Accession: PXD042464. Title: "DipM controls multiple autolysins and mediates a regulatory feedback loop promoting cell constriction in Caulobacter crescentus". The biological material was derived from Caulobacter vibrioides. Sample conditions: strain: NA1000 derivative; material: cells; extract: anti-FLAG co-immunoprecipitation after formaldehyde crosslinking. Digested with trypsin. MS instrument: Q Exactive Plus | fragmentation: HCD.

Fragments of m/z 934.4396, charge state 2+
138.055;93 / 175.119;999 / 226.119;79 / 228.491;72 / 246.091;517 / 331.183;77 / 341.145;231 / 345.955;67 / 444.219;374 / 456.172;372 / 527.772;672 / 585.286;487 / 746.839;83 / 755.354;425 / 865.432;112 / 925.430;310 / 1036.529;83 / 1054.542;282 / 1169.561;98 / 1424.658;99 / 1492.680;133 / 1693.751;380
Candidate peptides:
#1 GGMLPQDDTAPGQRPGDR (prob. 90%)
PTMs: none
Calculated mass: 1866.8643 Da
Precursor mass error: +0.2 ppm
Cleavages seen: 6 of 17
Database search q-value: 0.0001
Protein: Beta-barrel assembly machine (BAM) protein BamE (bamE, A0A0H3C826)
Neutral mass: 1866.865 Da
Ion assignments:
  175.12 y1
  527.77 y10^2
  246.09 b3
  585.29 y11^2
  755.35 y14^2
  1693.75 b17
  444.22 y4
  456.17 internal-PQDD
  925.43 prec-H2O^2
  1054.54 y10
  341.15 internal-PQD
  1492.68 y14-NH3
  865.43 y8-NH3
  1424.66 b14
  1169.56 y11
  746.84 y14-NH3^2
  1036.53 y10-H2O
  226.12 internal-PQ